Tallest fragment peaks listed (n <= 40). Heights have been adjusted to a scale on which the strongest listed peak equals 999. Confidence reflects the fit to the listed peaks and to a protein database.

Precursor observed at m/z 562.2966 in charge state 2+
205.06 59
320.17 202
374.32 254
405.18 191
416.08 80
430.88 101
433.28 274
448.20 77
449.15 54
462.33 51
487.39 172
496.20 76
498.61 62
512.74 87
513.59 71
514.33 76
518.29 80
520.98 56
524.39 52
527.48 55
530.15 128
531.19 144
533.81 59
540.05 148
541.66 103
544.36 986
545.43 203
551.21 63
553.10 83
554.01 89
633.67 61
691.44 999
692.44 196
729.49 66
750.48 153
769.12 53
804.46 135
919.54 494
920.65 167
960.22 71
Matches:
- GM(ox)DLFGLNLK	99%
Chemical formula: C50H82N12O15S; Matched intensity: 70%; Protein match: SUI1 domain-containing protein (Tb11.03.0700, Q387K7); Protein's organism: Trypanosoma brucei
What each peak is: y6 = 691.44; y5 = 544.36; y8 = 919.54; b4 = 433.28; y3 = 374.32; y5 13C = 545.43; b3 = 320.17; y6 13C = 692.44; a4 = 405.18; y4 = 487.39; y8 13C = 920.65; b7 = 750.48; y7 = 804.46; b2 = 205.06; y9^2 = 533.81; y5-NH3 = 527.48

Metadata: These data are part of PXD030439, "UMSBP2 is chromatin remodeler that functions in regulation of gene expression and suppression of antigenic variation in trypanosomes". Taxonomy: Trypanosoma brucei. Cell lysate passed over TbUMSBP2 affinity column; high-salt eluates separated by SDS-PAGE, bands excised and trypsin-digested; peptides analysed by LC-MS/MS on LTQ Orbitrap. Recorded for this sample: material: cell lysate; treatment: affinity pull-down with TbUMSBP2 bait; extract: high-salt eluate, SDS-PAGE gel band, tryptic digest. Digest: trypsin. The mass spectrometer used was LTQ Orbitrap, with CID as the fragmentation method. Expect fragment mass errors of up to 0.5 m/z.